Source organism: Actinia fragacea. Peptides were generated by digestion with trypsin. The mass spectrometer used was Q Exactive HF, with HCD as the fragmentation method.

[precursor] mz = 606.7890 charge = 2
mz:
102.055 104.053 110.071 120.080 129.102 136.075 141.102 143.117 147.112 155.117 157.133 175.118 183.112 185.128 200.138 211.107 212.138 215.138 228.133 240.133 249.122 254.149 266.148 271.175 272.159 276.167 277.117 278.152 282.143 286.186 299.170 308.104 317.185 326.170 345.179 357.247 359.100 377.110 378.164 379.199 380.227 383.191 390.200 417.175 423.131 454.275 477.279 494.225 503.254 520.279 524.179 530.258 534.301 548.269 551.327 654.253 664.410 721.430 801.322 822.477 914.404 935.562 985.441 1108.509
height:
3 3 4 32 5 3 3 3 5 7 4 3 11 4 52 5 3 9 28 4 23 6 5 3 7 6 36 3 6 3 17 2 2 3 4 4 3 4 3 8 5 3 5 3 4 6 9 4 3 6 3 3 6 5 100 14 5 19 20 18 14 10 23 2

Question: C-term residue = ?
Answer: Lysine [K].

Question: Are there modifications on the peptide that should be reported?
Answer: Yes: carbamidomethylation on C6.

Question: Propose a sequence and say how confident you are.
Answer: NLALFC[+57.0215]DTMK
Estimated confidence: 0.99

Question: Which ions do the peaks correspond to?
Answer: 104.053 is Imm-M, 120.080 is Imm-F, 129.102 is y(1)-18, 147.112 is y(1), 200.138 is a(2), 211.107 is b(2)-17, 228.133 is b(2), 271.175 is a(3), 278.152 is y(2), 282.143 is b(3)-17, 299.170 is b(3), 359.100 is int. C[+57.0215]DT-18, 377.110 is int. C[+57.0215]DT, 379.199 is y(3), 423.131 is int. FC[+57.0215]D, 494.225 is y(4), 524.179 is int. FC[+57.0215]DT, 654.253 is y(5), 801.322 is y(6), 914.404 is y(7), 985.441 is y(8)